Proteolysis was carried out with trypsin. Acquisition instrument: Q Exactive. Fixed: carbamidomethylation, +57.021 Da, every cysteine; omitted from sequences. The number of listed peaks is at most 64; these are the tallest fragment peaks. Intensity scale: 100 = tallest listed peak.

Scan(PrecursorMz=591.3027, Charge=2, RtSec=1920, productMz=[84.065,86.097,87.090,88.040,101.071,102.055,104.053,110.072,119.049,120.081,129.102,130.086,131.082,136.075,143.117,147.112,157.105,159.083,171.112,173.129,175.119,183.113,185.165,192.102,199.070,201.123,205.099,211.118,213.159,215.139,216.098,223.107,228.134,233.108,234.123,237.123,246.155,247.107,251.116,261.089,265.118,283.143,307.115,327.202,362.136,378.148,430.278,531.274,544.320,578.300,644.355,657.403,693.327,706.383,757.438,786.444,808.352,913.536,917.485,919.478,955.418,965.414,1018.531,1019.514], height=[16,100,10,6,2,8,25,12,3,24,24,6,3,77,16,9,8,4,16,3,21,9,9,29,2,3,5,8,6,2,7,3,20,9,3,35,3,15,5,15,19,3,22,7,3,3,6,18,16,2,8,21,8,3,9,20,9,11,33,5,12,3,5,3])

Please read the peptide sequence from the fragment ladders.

The precursor appears at m/z 591.3027 with charge 2+; its neutral mass is 1180.591 Da.

y-ion series, C-terminus onward, starting at 19.018 (water plus a proton):
y1 175.119: +156.101 = R
y2 246.155: +71.036 = A
y4 430.278: +184.123 = perhaps A + L/I (order unknown)
y5 544.320: +114.042 = N
y6 657.403: +113.083 = L/I
y7 786.444: +129.041 = E
y8 917.485: +131.041 = M
y9 1018.531: +101.046 = T
Mass difference, last y ion to MH+: 163.07 = Y

Combined: YTMELN[gap 184.123]AR. These steps give only the mass of each gap. Read L as L or I.

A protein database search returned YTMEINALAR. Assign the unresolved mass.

AL weighs 184.121, for the gap of 184.123.
The peptide's calculated mass is 1180.591 Da.

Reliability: 99%
Fragment matches: 86.097 (imm. L/I) | 102.055 (imm. E) | 104.053 (imm. M) | 136.075 (imm. Y) | 175.119 (y1) | 228.134 (internal-IN) | 237.123 (a2) | 246.155 (y2) | 247.107 (b2-H2O) | 261.089 (internal-ME) | 265.118 (b2) | 362.136 (internal-TME) | 378.148 (b3-H2O) | 430.278 (y4) | 544.320 (y5) | 657.403 (y6) | 786.444 (y7) | 917.485 (y8) | 1018.531 (y9)
Apparently also in the isolation window: AVVGVILPGETK, charge 2, m/z 591.86; its peaks: 147.112 (y1) | 171.112 (b2) | 327.202 (b4) | 531.274 (y5) | 644.355 (y6) | 913.536 (y9)